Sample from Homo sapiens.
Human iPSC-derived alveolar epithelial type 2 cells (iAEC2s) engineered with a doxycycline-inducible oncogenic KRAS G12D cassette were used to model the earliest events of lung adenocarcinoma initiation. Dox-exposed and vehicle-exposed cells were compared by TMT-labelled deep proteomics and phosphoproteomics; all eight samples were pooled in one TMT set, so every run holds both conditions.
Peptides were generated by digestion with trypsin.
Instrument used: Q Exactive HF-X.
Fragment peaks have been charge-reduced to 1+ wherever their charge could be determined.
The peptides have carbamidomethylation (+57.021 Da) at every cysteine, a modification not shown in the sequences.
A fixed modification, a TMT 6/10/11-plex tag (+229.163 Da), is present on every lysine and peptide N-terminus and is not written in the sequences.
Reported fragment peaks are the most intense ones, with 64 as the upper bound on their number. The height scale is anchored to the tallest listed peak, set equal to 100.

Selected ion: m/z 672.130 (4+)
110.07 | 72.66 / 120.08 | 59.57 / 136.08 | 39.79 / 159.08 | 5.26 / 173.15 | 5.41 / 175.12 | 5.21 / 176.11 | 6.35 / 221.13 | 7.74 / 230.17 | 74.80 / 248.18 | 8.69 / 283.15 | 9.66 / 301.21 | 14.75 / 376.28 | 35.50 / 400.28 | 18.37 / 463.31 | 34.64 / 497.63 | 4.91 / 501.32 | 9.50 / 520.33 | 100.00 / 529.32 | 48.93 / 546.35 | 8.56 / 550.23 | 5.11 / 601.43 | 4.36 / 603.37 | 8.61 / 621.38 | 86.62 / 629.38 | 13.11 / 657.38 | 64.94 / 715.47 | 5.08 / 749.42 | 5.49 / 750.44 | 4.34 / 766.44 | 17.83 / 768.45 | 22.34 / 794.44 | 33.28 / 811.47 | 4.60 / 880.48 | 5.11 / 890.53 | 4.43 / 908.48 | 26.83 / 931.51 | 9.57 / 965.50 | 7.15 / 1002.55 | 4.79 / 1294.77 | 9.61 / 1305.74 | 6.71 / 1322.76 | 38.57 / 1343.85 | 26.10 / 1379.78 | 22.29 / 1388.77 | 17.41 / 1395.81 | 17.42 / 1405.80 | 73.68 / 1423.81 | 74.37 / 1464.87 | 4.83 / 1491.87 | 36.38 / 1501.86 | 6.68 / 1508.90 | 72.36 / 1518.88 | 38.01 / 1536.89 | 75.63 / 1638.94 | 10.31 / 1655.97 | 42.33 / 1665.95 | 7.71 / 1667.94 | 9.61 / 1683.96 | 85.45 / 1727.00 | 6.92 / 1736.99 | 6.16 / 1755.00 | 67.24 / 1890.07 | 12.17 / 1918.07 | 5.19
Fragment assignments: Imm-H (110.07), Imm-F (120.08), Imm-Y (136.08), int(TG) (159.08), cleaved tag (230.17), b1 (301.21), y1 (376.28), b2 (400.28), y2 (463.31), a3 (501.32), y3 (520.33), b3 (529.32), y4-H2O (603.37), y4 (621.38), a4 (629.38), b4 (657.38), y5-H2O (750.44), a5 (766.44), y5 (768.45), b5 (794.44), a6 (880.48), b6 (908.48), y6 (931.51), b7 (965.50), y7 (1002.55), a8 (1294.77), b8-NH3 (1305.74), b8 (1322.76), a9 (1395.81), b9-H2O (1405.80), b9 (1423.81), a10 (1508.90), b10-H2O (1518.88), b10 (1536.89), a11 (1655.97), b11-H2O (1665.95), b11 (1683.96), a12 (1727.00), b12-H2O (1736.99), b12 (1755.00), a13 (1890.07), b13 (1918.07)
Best hit: AVEQHNGKTIFAYFTGSK
Confidence in the match: secure
Mods: only the fixed ones | Elemental formula: C115[13C]12H196N27[15N]3O33 | Species: Homo sapiens | Precursor neutral mass: 2684.491 Da | Residues whose order the peaks leave open: none